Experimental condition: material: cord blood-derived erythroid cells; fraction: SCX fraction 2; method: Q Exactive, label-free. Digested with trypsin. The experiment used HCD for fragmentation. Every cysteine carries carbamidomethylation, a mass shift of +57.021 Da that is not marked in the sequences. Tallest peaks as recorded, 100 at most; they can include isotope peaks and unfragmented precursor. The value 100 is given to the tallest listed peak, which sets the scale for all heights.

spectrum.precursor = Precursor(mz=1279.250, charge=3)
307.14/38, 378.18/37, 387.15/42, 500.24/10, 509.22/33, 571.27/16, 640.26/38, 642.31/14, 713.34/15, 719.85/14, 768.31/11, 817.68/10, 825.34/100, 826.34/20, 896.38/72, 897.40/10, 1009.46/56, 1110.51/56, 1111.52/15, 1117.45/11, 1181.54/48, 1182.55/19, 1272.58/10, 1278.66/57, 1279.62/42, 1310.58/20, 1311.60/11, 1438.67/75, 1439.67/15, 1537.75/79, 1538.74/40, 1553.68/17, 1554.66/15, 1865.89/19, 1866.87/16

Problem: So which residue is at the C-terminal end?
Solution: Lysine [K].

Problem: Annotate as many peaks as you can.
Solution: y2 (307.14) | y3 (378.18) | b4 (387.15) | b5 (500.24) | y4 (509.22) | b6 (571.27) | y5 (640.26) | b7 (642.31) | b8 (713.34) | b14++ (719.85) | y6 (768.31) | y7 (825.34) | y7 isotope (826.34) | y8 (896.38) | y9 (1009.46) | y10 (1110.51) | y10 isotope (1111.52) | y11 (1181.54) | y11 isotope (1182.55) | y12 (1310.58) | b14 (1438.67) | b14 isotope (1439.67) | b15 (1537.75) | b15 isotope (1538.74) | y15 (1553.68) | b19 (1865.89)

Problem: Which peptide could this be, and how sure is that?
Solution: DAEALAAAQQHFNAVSAGLSSNEDGAEATLAGQMMACK
Chance of being right: 0.98
Other contenders: n/a